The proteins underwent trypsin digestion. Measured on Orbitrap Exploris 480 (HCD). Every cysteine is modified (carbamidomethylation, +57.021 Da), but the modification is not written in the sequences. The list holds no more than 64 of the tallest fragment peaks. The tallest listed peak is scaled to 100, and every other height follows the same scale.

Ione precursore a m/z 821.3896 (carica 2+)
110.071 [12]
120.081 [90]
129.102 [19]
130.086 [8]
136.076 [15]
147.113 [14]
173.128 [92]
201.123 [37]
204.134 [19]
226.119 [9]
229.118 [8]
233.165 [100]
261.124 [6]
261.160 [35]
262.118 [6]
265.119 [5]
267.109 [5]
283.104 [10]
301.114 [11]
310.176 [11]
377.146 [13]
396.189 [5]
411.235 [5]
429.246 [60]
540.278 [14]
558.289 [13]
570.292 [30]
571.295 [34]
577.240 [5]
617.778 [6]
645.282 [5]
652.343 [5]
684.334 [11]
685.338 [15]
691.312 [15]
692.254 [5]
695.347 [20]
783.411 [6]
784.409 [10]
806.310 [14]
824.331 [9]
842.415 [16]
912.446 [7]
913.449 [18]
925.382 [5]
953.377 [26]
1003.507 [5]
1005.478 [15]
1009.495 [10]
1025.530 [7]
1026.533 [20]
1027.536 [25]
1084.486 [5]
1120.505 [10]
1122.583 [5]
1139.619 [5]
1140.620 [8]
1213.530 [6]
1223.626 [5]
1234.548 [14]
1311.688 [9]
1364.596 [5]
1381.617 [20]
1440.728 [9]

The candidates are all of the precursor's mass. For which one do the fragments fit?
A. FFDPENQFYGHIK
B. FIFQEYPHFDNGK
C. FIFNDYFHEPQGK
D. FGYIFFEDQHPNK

C, i.e. FIFNDYFHEPQGK.

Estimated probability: 99%
Peaks accounted for: 110.071 imm(H), 120.081 imm(F), 129.102 y1-H2O, 130.086 y1-NH3, 136.076 imm(Y), 147.113 y1, 204.134 y2, 226.119 internal PQ, 233.165 a2, 261.160 b2, 262.118 internal FN, 267.109 internal HE, 377.146 internal FND, 411.235 y4-H2O, 429.246 y4, 540.278 y5-H2O, 558.289 y5, 577.240 internal YFHE, 617.778 y10²⁺, 691.312 y11²⁺, 695.347 y6, 842.415 y7, 1005.478 y8, 1084.486 b8, 1120.505 y9, 1213.530 b9, 1234.548 y10, 1364.596 y11-NH3, 1381.617 y11